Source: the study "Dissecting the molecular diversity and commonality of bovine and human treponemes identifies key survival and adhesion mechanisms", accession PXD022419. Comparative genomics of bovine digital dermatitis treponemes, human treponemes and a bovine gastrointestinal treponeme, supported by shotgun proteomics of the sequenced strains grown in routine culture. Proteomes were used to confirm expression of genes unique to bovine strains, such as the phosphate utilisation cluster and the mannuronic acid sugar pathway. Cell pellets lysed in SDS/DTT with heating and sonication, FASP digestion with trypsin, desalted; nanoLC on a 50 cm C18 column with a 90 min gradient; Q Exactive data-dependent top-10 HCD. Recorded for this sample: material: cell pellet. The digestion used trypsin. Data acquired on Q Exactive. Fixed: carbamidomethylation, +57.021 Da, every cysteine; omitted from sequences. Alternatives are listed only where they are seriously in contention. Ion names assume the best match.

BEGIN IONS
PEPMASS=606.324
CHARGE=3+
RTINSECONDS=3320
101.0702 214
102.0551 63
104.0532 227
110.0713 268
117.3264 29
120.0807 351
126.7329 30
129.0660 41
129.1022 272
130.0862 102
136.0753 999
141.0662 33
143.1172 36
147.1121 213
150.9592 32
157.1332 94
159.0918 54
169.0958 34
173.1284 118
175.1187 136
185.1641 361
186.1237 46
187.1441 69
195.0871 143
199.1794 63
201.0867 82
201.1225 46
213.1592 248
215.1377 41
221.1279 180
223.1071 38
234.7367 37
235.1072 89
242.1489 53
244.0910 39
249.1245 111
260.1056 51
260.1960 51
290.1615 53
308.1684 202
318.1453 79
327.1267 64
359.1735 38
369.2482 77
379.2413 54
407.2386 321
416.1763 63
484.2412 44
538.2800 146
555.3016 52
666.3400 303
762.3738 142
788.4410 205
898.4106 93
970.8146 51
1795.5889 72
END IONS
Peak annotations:
mz,ion
147.1121,y(1)
260.1960,y(2)
187.1441,y(3) 2+
788.4410,y(7)
195.0871,b(2)
308.1684,b(3)
407.2386,b(4)
538.2800,b(5)
666.3400,b(6)
129.1022,y(1)-H2O
130.0862,y(1)-NH3
290.1615,b(3)-H2O
898.4106,b(8)-H2O
379.2413,a(4)
173.1284,internal-SI-CO
185.1641,internal-LV-CO
201.0867,internal-AE
201.1225,internal-SI
213.1592,internal-LV
215.1377,internal-TI
244.0910,internal-EN
260.1056,internal-MQ
359.1735,internal-VMQ
416.1763,internal-AENT
101.0702,imm(Q)
102.0551,imm(E)
104.0532,imm(M)
110.0713,imm(H)
136.0753,imm(Y)
Best match: HGLVMQYSIAENTIIK (99%)
Elemental formula: C81H133N21O24S | Theoretical neutral mass: 1815.9553 Da | Backbone bonds with an ion: 9 of 15 | Source protein: ABC transporter domain-containing protein (HMPREF9195_00119, A0AA87NUA9) | Observed mass: 1815.950 Da | Order taken from the database: H1-G2, Y7-I9, A10-T13